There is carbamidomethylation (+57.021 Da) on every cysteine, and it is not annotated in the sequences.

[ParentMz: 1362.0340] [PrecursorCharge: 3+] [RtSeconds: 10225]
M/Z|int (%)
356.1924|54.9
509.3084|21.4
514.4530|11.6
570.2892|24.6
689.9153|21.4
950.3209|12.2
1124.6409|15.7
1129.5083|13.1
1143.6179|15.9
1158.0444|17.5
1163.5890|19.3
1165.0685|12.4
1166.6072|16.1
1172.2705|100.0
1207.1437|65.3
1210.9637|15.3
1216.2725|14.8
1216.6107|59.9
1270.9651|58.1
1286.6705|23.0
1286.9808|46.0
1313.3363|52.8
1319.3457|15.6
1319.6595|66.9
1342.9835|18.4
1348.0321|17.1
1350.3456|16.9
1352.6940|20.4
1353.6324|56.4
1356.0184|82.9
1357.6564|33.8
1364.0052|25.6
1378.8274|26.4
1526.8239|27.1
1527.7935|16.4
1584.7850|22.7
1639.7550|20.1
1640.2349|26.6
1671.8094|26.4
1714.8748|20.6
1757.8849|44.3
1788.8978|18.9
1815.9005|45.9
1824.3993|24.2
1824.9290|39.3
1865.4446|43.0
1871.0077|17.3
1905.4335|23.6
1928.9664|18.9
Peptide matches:
1) NIQVDSPYDISRAPDELHYTYLDTFGRPVIVAYKK (prob. 0.90)
Modified residues: none
Elemental formula: C187H283N47O56
Protein match: Dolichyl-diphosphooligosaccharide--protein glycosyltransferase subunit 1 (Rpn1, Q91YQ5)
Annotated peaks:
  509.3084 y4
  1378.8274 y12
  689.9153 y12^2
  1871.0077 y16
  1207.1437 y20^2
  1526.8239 y26^2
  1757.8849 y30^2
  1928.9664 y33^2
  356.1924 b3
  570.2892 b5
  1671.8094 b15
  1158.0444 b20^2
  1353.6324 b23^2
  1905.4335 b33^2
  1356.0184 parent-18^3

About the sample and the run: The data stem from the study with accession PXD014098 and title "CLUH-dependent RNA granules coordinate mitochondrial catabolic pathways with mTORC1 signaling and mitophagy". Derived from Mus musculus. Sample conditions: material: primary hepatocytes; genotype: liver-specific Cluh knockout. The proteins had been digested by trypsin. Run on Q Exactive, fragmented with HCD.